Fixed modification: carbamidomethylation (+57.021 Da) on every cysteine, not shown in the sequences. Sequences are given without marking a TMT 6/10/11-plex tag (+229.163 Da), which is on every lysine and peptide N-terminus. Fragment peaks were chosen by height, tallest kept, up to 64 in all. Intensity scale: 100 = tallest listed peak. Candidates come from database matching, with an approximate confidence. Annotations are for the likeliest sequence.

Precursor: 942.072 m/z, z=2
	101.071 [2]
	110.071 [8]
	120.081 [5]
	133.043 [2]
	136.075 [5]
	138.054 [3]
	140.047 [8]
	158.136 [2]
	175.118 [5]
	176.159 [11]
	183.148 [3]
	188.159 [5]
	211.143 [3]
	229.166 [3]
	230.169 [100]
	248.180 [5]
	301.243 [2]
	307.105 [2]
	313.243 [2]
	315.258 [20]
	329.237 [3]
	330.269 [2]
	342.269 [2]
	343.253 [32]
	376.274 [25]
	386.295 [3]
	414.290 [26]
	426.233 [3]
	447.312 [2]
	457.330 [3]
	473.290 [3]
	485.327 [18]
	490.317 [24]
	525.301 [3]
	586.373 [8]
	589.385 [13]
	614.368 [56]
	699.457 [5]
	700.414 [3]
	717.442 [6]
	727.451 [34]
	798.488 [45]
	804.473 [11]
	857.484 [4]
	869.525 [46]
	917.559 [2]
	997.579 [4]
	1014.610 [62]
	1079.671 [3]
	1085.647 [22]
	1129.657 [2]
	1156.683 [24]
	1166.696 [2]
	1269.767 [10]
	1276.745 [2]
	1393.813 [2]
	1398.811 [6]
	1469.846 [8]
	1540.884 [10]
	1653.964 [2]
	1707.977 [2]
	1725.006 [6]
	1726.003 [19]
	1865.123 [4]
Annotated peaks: 376.274 [y(1) +K], 490.317 [y(2) +N], 589.385 [y(3) +V], 717.442 [y(4) +Q], 804.473 [y(5) +S], 917.559 [y(6) +L], 1014.610 [y(7) +P], 1085.647 [y(8) +A], 1156.683 [y(9) +A], 1269.767 [y(10) +I], 1398.811 [y(11) +E], 1469.846 [y(12) +A], 1540.884 [y(13) +A], 343.253 [b(1) +I], 414.290 [b(2) +A], 485.327 [b(3) +A], 614.368 [b(4) +E], 727.451 [b(5) +I], 798.488 [b(6) +A], 869.525 [b(7) +A], 1079.671 [b(9) +PL], 1166.696 [b(10) +S], 1393.813 [b(12) +QV], 473.290 [y(2)-NH3], 700.414 [y(4)-NH3], 997.579 [y(7)-NH3], 1276.745 [b(11)-H2O], 315.258 [a(1)], 386.295 [a(2)], 457.330 [a(3)], 586.373 [a(4)], 699.457 [a(5)], 183.148 [internal PL-CO], 211.143 [internal PL], 426.233 [internal PLSQ], 525.301 [internal PLSQV], 101.071 [imm Q], 230.169 [cleaved tag]
Interpretation: IAAEIAAPLSQVNK (prob. 0.99)
Modified residues: only the fixed ones
Chemical formula: C79[13C]8H149N19[15N]2O24
Monoisotopic mass: 1882.1293 Da
Explained intensity: 85%
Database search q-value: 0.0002
Residues the ladder does not order: none

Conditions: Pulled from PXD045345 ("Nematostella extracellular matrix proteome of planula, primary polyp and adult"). The sample was sourced from Nematostella vectensis. The sample: material: decellularized mesoglea (extracellular matrix). The proteins underwent trypsin digestion. Data acquired on Q Exactive.